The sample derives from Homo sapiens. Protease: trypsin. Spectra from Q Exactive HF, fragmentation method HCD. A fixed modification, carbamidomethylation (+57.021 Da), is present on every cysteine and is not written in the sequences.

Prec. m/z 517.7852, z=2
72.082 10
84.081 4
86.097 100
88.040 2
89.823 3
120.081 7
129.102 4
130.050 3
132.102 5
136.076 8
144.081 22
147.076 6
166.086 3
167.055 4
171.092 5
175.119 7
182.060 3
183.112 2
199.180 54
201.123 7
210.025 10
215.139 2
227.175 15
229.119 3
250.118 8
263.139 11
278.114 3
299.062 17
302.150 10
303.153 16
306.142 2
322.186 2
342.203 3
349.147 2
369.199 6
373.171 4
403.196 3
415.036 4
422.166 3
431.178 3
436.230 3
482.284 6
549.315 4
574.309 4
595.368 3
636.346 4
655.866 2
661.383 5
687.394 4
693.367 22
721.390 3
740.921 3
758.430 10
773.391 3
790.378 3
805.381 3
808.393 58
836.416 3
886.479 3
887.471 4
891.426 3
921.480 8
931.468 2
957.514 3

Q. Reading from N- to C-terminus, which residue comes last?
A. The residue is arginine (R).

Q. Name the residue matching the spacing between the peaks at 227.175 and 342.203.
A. The gap comes to 115.028. The residue that fits is aspartate (D), residue mass 115.027.

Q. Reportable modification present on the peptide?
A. None.

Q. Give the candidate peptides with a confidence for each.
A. LLDGSINFR
Posterior probability: 0.99

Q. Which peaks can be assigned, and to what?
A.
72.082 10 ?
84.081 4 ?
86.097 100 imm L/I
88.040 2 imm D
89.823 3 ?
120.081 7 imm F
129.102 4 ?
130.050 3 ?
132.102 5 ?
136.076 8 ?
144.081 22 ?
147.076 6 ?
166.086 3 ?
167.055 4 ?
171.092 5 ?
175.119 7 y1
182.060 3 ?
183.112 2 internal-SI-H2O
199.180 54 a2
201.123 7 internal-SI
210.025 10 ?
215.139 2 ?
227.175 15 b2
229.119 3 internal-LD
250.118 8 ?
263.139 11 ?
278.114 3 ?
299.062 17 ?
302.150 10 ?
303.153 16 ?
306.142 2 ?
322.186 2 y2
342.203 3 b3
349.147 2 ?
369.199 6 ?
373.171 4 internal-LDGS
403.196 3 ?
415.036 4 ?
422.166 3 ?
431.178 3 ?
436.230 3 y3
482.284 6 ?
549.315 4 y4
574.309 4 ?
595.368 3 ?
636.346 4 y5
655.866 2 ?
661.383 5 ?
687.394 4 ?
693.367 22 y6
721.390 3 ?
740.921 3 ?
758.430 10 ?
773.391 3 ?
790.378 3 y7-H2O
805.381 3 ?
808.393 58 y7
836.416 3 ?
886.479 3 ?
887.471 4 ?
891.426 3 ?
921.480 8 y8
931.468 2 ?
957.514 3 ?

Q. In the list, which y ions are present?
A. y1, y2, y3, y4, y5, y6, y7 and y8.

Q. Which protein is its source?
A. Collagen alpha-3(VI) chain (COL6A3, P12111), residues 1643 to 1651.

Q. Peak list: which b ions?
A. b2 and b3.